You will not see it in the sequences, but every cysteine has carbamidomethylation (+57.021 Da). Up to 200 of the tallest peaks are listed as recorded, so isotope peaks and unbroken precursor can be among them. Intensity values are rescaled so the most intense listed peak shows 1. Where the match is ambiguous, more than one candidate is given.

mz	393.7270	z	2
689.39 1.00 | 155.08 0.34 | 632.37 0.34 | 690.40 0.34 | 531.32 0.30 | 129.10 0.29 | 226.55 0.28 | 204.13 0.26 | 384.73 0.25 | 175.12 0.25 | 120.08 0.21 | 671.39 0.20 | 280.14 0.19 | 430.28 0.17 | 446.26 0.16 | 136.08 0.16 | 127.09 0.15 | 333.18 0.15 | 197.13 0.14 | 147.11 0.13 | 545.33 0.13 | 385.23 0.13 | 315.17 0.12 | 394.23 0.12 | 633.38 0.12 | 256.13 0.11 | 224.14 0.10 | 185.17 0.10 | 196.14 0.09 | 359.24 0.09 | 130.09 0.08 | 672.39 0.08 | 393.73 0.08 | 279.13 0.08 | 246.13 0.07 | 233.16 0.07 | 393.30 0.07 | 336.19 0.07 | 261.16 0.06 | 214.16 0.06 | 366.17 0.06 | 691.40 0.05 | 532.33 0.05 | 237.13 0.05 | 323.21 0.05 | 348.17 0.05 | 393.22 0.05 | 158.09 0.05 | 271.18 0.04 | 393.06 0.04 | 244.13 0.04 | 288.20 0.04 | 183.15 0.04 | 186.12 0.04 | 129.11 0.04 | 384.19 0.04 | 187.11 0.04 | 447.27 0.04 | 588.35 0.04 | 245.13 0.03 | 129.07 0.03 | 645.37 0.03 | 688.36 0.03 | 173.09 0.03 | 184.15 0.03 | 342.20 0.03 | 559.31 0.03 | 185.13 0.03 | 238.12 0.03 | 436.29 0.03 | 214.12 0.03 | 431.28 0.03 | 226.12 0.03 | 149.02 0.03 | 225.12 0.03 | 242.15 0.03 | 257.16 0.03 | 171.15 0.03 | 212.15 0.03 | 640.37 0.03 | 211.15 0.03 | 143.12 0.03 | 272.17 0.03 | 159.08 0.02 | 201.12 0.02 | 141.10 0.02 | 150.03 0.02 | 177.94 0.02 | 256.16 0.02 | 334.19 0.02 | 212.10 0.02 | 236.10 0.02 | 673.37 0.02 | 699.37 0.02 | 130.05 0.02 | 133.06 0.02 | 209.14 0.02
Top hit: PGTTAAIR (prob. 0.99)
Modifications: none | Molecular formula: C33H59N11O11 | Calculated monoisotopic mass: 785.4396 Da | Precursor mass error: -0.1 ppm | Bond coverage: 7 of 7 | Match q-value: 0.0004 | From protein: DUF3798 domain-containing protein (CBS1_05965, A0ABX5QSL4) | Position in protein: 92-99 | Species: Fervidobacterium changbaicum | Neutral mass: 785.439 Da | Termini: one end was not made by the enzyme | Stretches of unproven order: none
Peaks accounted for:
ion	m/z
a2	127.09
R immonium	129.11
b2	155.08
y1-NH3	158.09
GT internal	159.08
TA internal	173.09
y1	175.12
AI internal	185.13
TAA-H2O internal	226.12
b3-H2O	238.12
TAA internal	244.13
b3	256.13
y5-H2O++	257.16
y2-NH3	271.18
y2	288.20
y7-H2O++	336.19
y3	359.24
prec++	393.73
y4	430.28
y4 M+1	431.28
y5	531.32
y5 M+1	532.33
y6	632.37
y6 M+1	633.38
y7-H2O	671.39
y7-H2O M+1	672.39
y7	689.39
y7 M+1	690.40
y7 M+2	691.40

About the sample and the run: This one is from Fervidobacterium changbaicum. Sample conditions: strain: CBS-1; genome: CP026721. The peptides result from digestion with trypsin. MS used: Orbitrap Exploris 480.